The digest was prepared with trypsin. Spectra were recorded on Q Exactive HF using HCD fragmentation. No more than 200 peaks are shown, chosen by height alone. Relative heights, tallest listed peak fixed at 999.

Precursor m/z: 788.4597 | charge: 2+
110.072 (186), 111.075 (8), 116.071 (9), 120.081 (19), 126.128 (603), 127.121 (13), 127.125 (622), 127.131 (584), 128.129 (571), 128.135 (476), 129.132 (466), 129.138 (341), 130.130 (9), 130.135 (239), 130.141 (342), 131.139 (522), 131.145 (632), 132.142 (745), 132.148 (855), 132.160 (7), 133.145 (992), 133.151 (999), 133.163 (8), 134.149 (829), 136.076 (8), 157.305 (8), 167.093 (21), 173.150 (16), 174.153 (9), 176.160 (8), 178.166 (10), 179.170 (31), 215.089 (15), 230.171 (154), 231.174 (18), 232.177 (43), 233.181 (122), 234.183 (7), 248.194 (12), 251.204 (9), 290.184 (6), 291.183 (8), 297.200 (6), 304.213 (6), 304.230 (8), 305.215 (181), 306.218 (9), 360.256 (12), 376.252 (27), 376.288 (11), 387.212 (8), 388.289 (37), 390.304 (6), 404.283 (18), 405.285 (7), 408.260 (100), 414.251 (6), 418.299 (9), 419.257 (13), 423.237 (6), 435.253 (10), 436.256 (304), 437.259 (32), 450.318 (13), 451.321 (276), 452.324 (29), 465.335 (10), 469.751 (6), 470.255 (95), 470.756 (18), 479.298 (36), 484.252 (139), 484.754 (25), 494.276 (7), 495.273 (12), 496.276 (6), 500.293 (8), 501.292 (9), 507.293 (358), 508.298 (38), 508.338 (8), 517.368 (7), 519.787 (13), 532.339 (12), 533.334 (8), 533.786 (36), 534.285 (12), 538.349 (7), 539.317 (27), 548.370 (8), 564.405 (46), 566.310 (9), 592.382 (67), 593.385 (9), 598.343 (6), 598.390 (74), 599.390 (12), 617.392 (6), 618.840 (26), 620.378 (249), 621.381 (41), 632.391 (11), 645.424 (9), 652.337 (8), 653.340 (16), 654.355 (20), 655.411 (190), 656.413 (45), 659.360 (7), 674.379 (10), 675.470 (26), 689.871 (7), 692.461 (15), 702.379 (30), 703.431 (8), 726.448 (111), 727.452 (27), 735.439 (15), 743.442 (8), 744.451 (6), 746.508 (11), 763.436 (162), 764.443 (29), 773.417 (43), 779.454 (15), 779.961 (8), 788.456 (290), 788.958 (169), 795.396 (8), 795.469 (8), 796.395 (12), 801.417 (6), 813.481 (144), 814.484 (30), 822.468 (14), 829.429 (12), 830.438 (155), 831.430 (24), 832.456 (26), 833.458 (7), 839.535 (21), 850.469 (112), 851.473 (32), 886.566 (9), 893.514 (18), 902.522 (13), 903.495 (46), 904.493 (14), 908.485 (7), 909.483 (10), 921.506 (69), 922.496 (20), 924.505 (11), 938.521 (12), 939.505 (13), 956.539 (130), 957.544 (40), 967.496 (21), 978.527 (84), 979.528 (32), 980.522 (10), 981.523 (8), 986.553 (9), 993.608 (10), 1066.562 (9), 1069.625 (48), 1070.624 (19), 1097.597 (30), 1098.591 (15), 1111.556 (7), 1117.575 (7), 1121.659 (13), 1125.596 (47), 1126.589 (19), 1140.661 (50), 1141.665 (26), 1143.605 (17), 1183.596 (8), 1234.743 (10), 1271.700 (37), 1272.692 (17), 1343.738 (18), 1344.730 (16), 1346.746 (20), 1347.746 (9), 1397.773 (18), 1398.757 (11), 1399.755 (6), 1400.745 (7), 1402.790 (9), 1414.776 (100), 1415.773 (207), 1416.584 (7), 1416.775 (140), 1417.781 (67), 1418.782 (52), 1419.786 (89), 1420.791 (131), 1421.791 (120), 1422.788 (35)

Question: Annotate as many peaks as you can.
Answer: [(451.321, "y(1)+ +K[TMTpro]"), (598.390, "y(2)+ +F"), (655.411, "y(3)+ +G"), (726.448, "y(4)+ +A"), (813.481, "y(5)+ +S"), (956.539, "y(6)+ +E[Methyl]"), (1069.625, "y(7)+ +I"), (1140.661, "y(8)+ +A"), (436.256, "b(1)+ +[TMTpro]-M"), (507.293, "b(2)+ +A"), (620.378, "b(3)+ +I"), (763.436, "b(4)+ +E[Methyl]"), (850.469, "b(5)+ +S"), (921.506, "b(6)+ +A"), (978.527, "b(7)+ +G"), (1125.596, "b(8)+ +F"), (795.469, "y(5)-H2O+"), (938.521, "y(6)-H2O+"), (939.505, "y(6)-NH3+"), (470.255, "y(6)-NH3++"), (832.456, "b(5)-H2O+"), (903.495, "b(6)-H2O+"), (408.260, "a(1)+"), (479.298, "a(2)+"), (592.382, "a(3)+"), (735.439, "a(4)+"), (822.468, "a(5)+"), (893.514, "a(6)+"), (1097.597, "a(8)+"), (779.454, "prec-H2O++"), (788.456, "prec++"), (120.081, "imm(F)"), (305.215, "intact tag"), (126.128, "reporter"), (127.121, "reporter"), (127.125, "reporter"), (127.131, "reporter"), (128.129, "reporter"), (128.135, "reporter"), (129.132, "reporter"), (129.138, "reporter"), (130.130, "reporter"), (130.135, "reporter"), (130.141, "reporter"), (131.139, "reporter"), (131.145, "reporter"), (132.142, "reporter"), (132.148, "reporter"), (133.145, "reporter"), (133.151, "reporter"), (134.149, "reporter"), (306.218, "intact tag isotope"), (437.259, "b(1)+ isotope"), (452.324, "y(1)+ isotope"), (470.756, "y(6)-NH3++ isotope"), (508.298, "b(2)+ isotope"), (593.385, "a(3)+ isotope"), (599.390, "y(2)+ isotope"), (621.381, "b(3)+ isotope"), (656.413, "y(3)+ isotope"), (727.452, "y(4)+ isotope"), (764.443, "b(4)+ isotope"), (779.961, "prec-H2O++ isotope"), (788.958, "prec++ isotope"), (814.484, "y(5)+ isotope"), (833.458, "b(5)-H2O+ isotope"), (851.473, "b(5)+ isotope"), (904.493, "b(6)-H2O+ isotope"), (957.544, "y(6)+ isotope"), (979.528, "b(7)+ isotope"), (1070.624, "y(7)+ isotope"), (1098.591, "a(8)+ isotope"), (1141.665, "y(8)+ isotope")]

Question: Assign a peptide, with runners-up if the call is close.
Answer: [TMTpro]-MAIE[Methyl]SAGFK[TMTpro], highly likely, 90%